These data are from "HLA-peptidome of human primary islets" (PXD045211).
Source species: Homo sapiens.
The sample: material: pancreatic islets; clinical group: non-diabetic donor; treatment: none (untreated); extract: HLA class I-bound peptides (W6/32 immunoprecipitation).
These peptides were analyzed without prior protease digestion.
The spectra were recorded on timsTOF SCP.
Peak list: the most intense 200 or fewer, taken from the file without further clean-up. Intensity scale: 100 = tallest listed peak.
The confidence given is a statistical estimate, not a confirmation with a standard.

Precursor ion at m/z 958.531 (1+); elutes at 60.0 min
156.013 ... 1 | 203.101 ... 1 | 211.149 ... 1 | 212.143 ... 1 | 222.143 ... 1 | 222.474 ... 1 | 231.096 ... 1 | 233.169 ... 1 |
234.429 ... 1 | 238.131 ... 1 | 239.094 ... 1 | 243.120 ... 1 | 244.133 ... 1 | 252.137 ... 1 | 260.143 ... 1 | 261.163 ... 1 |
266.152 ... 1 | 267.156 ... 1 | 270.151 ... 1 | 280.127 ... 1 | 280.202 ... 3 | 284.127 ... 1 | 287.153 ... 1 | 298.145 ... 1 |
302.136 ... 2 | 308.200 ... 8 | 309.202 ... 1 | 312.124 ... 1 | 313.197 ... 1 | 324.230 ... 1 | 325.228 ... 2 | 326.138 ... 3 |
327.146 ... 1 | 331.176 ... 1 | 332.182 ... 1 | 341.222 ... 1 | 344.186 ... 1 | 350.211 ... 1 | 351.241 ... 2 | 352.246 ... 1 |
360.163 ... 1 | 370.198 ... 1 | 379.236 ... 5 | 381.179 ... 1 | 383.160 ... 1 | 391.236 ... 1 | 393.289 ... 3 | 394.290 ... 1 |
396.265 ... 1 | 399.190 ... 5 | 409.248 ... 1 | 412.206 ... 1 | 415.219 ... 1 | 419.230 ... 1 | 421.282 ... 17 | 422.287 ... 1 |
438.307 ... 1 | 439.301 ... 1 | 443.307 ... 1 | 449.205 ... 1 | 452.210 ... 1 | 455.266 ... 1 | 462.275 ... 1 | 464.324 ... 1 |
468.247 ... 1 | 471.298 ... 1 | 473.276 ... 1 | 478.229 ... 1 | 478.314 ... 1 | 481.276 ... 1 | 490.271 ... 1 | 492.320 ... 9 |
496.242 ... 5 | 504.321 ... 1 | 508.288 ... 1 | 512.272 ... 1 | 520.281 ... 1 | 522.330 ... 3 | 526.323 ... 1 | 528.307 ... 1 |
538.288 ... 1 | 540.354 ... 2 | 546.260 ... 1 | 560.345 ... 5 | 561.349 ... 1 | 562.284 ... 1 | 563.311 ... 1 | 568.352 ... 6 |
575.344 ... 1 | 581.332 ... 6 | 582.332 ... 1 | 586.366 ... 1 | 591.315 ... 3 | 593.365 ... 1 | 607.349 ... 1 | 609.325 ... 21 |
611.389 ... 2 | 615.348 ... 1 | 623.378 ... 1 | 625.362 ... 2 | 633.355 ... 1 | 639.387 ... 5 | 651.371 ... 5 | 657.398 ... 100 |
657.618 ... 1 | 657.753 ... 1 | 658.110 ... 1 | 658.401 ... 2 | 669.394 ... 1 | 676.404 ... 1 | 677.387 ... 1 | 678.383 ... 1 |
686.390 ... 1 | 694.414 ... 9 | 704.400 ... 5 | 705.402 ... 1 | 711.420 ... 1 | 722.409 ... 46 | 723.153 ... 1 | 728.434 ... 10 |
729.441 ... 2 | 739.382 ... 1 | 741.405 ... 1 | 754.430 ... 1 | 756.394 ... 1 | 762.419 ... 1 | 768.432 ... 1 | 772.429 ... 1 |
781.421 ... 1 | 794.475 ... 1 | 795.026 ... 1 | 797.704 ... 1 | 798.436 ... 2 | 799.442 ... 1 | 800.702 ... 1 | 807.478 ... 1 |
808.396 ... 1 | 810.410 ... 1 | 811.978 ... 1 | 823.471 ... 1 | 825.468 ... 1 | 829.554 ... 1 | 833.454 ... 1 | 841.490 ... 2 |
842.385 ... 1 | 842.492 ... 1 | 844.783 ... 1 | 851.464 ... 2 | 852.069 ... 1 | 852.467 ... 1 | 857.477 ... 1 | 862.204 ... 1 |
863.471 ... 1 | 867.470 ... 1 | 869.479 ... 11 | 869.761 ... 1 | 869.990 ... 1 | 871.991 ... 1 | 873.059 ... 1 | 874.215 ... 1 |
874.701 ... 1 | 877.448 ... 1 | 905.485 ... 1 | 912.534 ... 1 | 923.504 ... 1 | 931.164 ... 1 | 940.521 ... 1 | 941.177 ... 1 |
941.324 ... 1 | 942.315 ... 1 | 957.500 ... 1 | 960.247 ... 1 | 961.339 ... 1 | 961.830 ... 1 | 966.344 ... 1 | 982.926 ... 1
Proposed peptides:
- TEAPPIIFA (secure, 99%)
Modifications: none
Monoisotopic mass: 957.5171 Da
Protein's organism: Homo sapiens
Measured neutral mass: 957.524 Da
Residues whose order the peaks leave open: none
Matched peaks: 203.101 [a2] | 231.096 [b2] | 233.169 [int IF-CO] | 261.163 [int IF] | 266.152 [int APP] | 267.156 [int APP+i] | 280.127 [int EAP-H2O] | 298.145 [int EAP] | 302.136 [b3] | 308.200 [int PPI] | 309.202 [int PPI+i] | 324.230 [int PII] | 350.211 [y3] | 379.236 [int APPI] | 381.179 [b4-H2O] | 399.190 [b4] | 421.282 [int PPII] | 422.287 [int PPII+i] | 468.247 [a5] | 471.298 [int PIIF] | 478.229 [b5-H2O] | 496.242 [b5] | 560.345 [y5] | 561.349 [y5+i] | 568.352 [int PPIIF] | 581.332 [a6] | 582.332 [a6+i] | 591.315 [b6-H2O] | 609.325 [b6] | 657.398 [y6] | 694.414 [a7] | 704.400 [b7-H2O] | 705.402 [b7-H2O+i] | 722.409 [b7] | 728.434 [y7] | 729.441 [y7+i] | 841.490 [a8] | 842.492 [a8+i] | 851.464 [b8-H2O] | 852.467 [b8-H2O+i] | 857.477 [y8] | 869.479 [b8] | 940.521 [prec-H2O]